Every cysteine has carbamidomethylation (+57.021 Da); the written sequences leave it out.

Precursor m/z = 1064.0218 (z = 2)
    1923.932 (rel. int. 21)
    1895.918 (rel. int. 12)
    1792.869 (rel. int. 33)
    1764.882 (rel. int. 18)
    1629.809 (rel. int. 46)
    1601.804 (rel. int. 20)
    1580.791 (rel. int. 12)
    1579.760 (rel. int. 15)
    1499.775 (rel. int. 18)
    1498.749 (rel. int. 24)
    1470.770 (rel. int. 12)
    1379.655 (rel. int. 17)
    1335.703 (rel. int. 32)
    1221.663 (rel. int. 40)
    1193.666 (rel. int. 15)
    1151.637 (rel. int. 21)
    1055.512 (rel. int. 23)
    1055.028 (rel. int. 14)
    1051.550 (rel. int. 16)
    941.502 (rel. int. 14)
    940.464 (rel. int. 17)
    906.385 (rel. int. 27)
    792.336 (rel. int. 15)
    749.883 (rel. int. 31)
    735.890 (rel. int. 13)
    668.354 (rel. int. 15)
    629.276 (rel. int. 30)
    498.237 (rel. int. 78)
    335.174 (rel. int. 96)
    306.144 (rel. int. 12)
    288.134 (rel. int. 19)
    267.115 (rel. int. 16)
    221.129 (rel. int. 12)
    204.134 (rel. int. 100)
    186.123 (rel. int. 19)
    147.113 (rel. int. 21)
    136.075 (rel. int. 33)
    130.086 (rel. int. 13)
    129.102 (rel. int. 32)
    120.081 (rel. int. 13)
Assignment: FTGLESIFRAVNYMYMGK
P(correct): 0.99
Mods: none; Precursor error: -1.8 ppm; Explained intensity: 86%; Cleavages seen: 11 of 17; Protein: Prostaglandin reductase 3 (PTGR3, Q8N4Q0); Residues: 343-360; Neutral mass: 2126.029 Da; Residues the ladder does not order: F1-G3, L4-E5, S6-I7, F8-R9, A10-V11
Assignments:
- 120.081: imm F
- 129.102: y1-H2O
- 130.086: y1-NH3
- 136.075: imm Y
- 147.113: y1
- 186.123: y2-H2O
- 204.134: y2
- 221.129: a2
- 288.134: b3-H2O
- 306.144: b3
- 335.174: y3
- 498.237: y4
- 629.276: y5
- 668.354: b12 2+
- 749.883: b13 2+
- 792.336: y6
- 906.385: y7
- 1051.550: b9
- 1055.028: precursor-H2O 2+
- 1055.512: precursor-NH3 2+
- 1193.666: a11
- 1221.663: b11
- 1335.703: b12
- 1379.655: y11
- 1470.770: a13
- 1498.749: b13
- 1579.760: y13
- 1601.804: a14
- 1629.809: b14
- 1764.882: a15
- 1792.869: b15

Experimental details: Biological source: Homo sapiens. The protease used was trypsin. Peptide fragmentation: HCD.